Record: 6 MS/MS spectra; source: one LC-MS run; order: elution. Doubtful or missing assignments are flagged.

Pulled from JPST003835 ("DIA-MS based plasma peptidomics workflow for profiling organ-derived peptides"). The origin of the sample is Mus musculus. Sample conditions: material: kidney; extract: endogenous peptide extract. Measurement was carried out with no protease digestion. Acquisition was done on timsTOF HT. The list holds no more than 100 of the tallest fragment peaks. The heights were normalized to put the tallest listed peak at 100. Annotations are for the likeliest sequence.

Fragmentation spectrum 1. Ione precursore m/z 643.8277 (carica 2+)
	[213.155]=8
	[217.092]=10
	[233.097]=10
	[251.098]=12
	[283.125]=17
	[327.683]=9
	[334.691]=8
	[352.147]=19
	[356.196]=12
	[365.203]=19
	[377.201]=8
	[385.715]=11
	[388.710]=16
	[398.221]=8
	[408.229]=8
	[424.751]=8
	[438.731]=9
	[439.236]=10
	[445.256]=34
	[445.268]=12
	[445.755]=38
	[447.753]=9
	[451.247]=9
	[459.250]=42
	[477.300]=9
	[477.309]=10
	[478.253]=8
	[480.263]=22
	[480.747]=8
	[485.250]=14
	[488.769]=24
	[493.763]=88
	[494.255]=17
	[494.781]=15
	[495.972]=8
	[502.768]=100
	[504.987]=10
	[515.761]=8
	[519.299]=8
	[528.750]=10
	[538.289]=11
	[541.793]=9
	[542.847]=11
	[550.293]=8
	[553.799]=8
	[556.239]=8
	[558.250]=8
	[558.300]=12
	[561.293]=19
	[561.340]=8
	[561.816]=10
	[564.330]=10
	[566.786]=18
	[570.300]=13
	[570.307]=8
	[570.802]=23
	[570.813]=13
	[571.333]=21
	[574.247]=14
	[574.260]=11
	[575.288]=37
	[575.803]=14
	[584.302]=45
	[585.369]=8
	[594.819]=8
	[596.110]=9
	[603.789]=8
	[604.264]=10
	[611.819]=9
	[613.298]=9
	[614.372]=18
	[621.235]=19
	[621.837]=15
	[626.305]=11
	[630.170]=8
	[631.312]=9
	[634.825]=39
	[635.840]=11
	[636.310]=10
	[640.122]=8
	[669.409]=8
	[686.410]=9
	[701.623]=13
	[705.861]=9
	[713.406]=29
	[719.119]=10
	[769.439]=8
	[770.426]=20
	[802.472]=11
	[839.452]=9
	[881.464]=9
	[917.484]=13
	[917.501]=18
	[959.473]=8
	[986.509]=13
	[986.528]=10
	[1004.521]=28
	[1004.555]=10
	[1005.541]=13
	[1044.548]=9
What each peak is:
- 283.125: y2
- 574.247: y5
- 571.333: b5
- 713.406: b7
- 770.426: b8
- 385.715: b8++
- 917.501: b9
- 459.250: b9++
- 1004.521: b10
- 502.768: b10++
- 584.302: b11++
- 352.147: y3-H2O
- 556.239: y5-H2O
- 377.201: b8-NH3++
- 986.509: b10-H2O
- 493.763: b10-H2O++
- 494.255: b10-NH3++
- 575.288: b11-H2O++
- 634.825: precursor-H2O++
Possible identities:
#1 RKTGQAAGFSYT: 0.99
Elemental formula: C56H87N17O18; Theoretical neutral mass: 1285.6415 Da; Neutral mass: 1285.641 Da

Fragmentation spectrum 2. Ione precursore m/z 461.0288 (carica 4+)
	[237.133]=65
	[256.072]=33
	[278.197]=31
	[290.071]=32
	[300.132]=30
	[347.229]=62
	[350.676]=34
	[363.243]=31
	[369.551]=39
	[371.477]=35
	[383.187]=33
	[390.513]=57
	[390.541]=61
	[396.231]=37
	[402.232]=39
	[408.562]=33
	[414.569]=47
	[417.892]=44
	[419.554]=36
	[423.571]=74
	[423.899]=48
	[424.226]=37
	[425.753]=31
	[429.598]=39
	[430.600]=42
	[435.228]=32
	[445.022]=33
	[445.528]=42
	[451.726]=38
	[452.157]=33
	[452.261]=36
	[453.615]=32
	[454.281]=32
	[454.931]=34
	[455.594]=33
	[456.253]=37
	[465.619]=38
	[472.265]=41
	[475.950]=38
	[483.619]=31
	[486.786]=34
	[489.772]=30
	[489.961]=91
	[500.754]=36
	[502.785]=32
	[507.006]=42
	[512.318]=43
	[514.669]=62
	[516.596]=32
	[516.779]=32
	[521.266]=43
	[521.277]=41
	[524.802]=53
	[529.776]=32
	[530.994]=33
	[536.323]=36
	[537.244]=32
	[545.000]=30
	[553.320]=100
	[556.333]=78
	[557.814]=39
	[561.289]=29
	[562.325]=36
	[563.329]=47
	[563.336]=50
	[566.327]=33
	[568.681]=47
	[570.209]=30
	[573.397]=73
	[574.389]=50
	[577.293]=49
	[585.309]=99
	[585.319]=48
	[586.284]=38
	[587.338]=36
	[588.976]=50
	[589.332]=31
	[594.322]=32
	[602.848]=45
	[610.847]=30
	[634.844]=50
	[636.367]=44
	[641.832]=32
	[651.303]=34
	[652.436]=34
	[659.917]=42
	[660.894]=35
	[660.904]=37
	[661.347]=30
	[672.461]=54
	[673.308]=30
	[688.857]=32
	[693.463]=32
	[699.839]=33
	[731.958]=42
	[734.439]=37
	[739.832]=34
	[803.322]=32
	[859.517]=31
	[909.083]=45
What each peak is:
- 347.229: y3
- 573.397: y5
- 672.461: y6
- 568.681: y15+++
- 237.133: b2
- 521.266: b9++
- 585.319: b10++
- 390.541: b10+++
- 634.844: b11++
- 423.571: b11+++
- 278.197: y5-H2O++
- 651.303: b5-NH3
- 445.022: precursor-CH4SO++++
Possible identities:
#1 HVM(+15.99)QRKSTGKVLLSLK: 0.90
Elemental formula: C80H145N25O22S; Theoretical neutral mass: 1840.0717 Da; Neutral mass: 1840.086 Da

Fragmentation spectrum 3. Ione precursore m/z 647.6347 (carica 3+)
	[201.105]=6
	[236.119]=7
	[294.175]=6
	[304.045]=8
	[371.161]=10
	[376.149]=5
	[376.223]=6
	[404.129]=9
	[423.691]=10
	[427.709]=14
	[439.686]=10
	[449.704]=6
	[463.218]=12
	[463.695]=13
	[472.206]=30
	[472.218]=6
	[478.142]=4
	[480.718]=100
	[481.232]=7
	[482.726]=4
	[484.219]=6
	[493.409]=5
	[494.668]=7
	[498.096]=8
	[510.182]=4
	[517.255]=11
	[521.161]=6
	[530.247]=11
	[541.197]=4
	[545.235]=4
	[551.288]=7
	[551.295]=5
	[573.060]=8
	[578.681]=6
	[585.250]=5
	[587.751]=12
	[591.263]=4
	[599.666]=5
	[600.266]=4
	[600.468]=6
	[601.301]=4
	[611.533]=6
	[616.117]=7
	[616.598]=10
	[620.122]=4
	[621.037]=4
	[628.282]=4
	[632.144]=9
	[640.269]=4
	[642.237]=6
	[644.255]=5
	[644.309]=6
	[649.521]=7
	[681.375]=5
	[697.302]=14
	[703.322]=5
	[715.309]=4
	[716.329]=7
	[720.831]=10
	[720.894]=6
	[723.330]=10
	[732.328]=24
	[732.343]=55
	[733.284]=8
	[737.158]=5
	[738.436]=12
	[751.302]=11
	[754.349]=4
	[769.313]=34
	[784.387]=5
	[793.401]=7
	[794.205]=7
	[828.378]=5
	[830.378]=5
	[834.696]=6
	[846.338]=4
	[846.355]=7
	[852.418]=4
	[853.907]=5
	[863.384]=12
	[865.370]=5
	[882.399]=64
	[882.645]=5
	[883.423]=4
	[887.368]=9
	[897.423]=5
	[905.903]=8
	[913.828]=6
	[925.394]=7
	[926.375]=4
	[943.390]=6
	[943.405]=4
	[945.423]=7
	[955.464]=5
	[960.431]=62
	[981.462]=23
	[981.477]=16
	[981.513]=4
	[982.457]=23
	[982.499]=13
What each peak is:
- 517.255: y4
- 732.343: y6
- 863.384: y7
- 960.431: y8
- 480.718: y8++
- 530.247: y9++
- 769.313: b7
- 882.399: b8
- 981.462: b9
- 628.282: y5-NH3
- 715.309: y6-NH3
- 846.355: y7-NH3
- 943.405: y8-NH3
- 472.206: y8-NH3++
- 853.907: y15-H2O++
- 897.423: y16-H2O++
- 751.302: b7-H2O
- 376.149: b7-H2O++
- 865.370: b8-NH3
- 482.726: b9-NH3++
- 982.457: b9 isotope
Possible identities:
#1 (+42.01)-SSSNDHVLVPMSQRNNN: 0.90
Elemental formula: C77H125N27O30S; Theoretical neutral mass: 1939.8806 Da; Neutral mass: 1939.882 Da

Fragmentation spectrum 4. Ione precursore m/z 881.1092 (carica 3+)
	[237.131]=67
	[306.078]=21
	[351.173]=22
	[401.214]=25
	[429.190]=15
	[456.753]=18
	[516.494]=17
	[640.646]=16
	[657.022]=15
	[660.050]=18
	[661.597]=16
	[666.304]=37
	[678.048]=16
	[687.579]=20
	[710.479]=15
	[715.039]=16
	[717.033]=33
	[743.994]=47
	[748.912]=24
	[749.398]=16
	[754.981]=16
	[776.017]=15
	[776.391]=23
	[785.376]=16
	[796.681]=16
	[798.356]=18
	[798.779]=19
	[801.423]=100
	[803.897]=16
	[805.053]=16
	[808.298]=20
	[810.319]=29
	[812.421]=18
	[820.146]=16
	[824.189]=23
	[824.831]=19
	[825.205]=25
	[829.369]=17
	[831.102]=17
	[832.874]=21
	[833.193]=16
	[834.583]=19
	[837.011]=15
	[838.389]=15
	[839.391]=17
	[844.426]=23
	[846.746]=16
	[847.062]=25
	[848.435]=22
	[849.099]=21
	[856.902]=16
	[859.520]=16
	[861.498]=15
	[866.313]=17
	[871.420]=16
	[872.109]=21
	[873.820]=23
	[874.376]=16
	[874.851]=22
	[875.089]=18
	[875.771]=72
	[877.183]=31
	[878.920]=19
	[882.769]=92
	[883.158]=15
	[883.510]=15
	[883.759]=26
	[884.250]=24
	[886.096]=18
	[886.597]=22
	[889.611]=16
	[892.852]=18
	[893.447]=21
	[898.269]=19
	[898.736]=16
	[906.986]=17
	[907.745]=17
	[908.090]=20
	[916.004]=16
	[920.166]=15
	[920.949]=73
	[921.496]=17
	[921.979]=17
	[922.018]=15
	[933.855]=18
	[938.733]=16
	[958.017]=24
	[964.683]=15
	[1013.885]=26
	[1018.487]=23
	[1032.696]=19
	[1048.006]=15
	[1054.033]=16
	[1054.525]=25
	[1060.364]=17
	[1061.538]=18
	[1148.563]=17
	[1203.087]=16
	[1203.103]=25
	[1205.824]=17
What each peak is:
- 801.423: y8
- 401.214: y8++
- 906.986: y17++
- 1203.103: y21++
- 237.131: b2
- 351.173: b3
- 666.304: b5
- 829.369: b6
- 920.949: b15++
- 875.089: precursor-H2O+++
Possible identities:
#1 VHNWEYLGKQLQSEQPQTAAARS: 0.60
Neutral mass: 2640.306 Da

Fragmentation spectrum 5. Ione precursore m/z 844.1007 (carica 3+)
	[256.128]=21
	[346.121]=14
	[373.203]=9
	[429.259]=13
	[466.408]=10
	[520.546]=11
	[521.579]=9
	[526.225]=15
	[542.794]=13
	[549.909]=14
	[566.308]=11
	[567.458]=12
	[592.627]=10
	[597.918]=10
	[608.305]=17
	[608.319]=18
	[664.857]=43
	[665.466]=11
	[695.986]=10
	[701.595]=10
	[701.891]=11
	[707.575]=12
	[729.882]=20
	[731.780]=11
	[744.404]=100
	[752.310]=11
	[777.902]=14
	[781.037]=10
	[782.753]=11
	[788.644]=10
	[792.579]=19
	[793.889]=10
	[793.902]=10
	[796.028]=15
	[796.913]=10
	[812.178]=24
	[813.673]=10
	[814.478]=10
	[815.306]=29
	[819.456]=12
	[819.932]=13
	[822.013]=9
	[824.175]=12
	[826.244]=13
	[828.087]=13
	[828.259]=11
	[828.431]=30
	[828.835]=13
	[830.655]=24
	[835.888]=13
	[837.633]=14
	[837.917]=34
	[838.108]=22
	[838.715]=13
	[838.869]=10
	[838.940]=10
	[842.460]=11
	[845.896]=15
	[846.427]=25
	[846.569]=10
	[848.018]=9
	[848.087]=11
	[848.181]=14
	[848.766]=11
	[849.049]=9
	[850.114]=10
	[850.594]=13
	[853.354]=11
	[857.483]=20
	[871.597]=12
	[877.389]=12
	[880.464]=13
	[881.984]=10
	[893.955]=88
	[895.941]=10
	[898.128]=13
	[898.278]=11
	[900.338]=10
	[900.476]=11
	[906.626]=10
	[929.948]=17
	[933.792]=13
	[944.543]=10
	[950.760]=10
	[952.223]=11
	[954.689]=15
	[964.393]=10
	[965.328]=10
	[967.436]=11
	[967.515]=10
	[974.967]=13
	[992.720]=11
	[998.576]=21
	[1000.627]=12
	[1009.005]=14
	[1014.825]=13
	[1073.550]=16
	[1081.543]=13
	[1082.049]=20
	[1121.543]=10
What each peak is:
- 744.404: y7
- 857.483: y8
- 1073.550: y10
- 1081.543: y20++
- 256.128: b3
- 542.794: b11++
- 608.305: b12++
- 664.857: b13++
- 793.902: b15++
- 893.955: b17++
- 838.108: precursor-H2O+++
- 1082.049: y20++ isotope
Possible identities:
#1 SPALGESSRKAMLEESLPSSLGQR: 0.90
Elemental formula: C105H180N32O38S; Theoretical neutral mass: 2529.2857 Da; Neutral mass: 2529.280 Da

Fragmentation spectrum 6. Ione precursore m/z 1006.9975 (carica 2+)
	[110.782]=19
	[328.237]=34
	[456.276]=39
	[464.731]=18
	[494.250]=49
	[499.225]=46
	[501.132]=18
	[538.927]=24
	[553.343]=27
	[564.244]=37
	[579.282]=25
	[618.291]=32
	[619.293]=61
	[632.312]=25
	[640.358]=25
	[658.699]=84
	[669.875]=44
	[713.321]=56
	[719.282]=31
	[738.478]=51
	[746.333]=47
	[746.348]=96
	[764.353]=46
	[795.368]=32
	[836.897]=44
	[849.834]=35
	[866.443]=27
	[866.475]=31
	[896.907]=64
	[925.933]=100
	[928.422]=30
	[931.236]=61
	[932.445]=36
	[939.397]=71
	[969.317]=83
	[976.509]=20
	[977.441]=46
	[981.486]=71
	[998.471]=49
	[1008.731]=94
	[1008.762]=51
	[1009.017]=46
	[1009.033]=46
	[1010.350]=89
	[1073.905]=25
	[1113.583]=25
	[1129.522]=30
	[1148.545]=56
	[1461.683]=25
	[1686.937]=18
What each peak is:
- 456.276: y4
- 553.343: y5
- 640.358: y6
- 866.475: y8
- 579.282: b6
- 764.353: b8
- 932.445: b10
- 976.509: y9-H2O
- 618.291: b7-H2O
- 746.348: b8-H2O
- 1129.522: b12-H2O
- 998.471: precursor-NH3++
Possible identities:
#1 TVFSGSGQPASQPESPQPLV: 0.90
Elemental formula: C88H137N23O31; Theoretical neutral mass: 2011.9851 Da; Neutral mass: 2011.980 Da